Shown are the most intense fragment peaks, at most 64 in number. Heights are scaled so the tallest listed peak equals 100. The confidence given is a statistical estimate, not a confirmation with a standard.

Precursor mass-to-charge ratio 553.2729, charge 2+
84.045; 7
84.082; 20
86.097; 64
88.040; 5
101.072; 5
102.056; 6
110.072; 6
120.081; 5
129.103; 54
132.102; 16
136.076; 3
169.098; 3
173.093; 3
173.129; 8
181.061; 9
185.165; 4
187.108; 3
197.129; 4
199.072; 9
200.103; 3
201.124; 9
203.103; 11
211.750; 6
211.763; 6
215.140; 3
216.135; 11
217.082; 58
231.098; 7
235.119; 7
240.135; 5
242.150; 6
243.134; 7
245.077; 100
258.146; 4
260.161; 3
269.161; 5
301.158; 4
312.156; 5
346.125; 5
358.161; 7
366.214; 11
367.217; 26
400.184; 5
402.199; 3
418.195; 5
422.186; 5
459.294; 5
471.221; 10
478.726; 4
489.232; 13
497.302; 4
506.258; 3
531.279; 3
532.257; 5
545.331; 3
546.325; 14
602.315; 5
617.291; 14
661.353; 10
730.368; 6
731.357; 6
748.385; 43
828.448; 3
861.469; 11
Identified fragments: 132.102 y1 +L; 260.161 y2 +Q; 459.294 y4 +KA; 546.325 y5 +S; 661.353 y6 +D; 748.385 y7 +S; 861.469 y8 +I; 245.077 b2 +DE; 358.161 b3 +I; 242.150 y2-H2O; 243.134 y2-NH3; 730.368 y7-H2O; 731.357 y7-NH3; 478.726 b9-H2O^2; 88.040 a1; 217.082 a2; 173.129 int. IS-CO; 200.103 int. AQ; 201.124 int. IS; 216.135 int. SK; 402.199 int. DSKA; 418.195 int. SDSK; 84.045 imm. E-H2O; 84.082 imm. K-NH3; 86.097 imm. L/I; 101.072 imm. Q; 102.056 imm. E
Plausible peptides:
1. DEISDSKAQL - confident, 99%
Modified residues: none; Molecular formula: C45H76N12O20; Error: +1.2 ppm; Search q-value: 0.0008; Organism: Homo sapiens

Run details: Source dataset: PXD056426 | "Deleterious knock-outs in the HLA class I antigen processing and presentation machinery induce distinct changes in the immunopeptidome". The sample was obtained from Homo sapiens. Experimental condition: strain: HAP1; material: cultured cells; extract: HLA class I immunopeptides (W6/32 immunoprecipitation). Undigested sample; no protease applied. Instrument used: Q Exactive HF. Fragmentation used: HCD.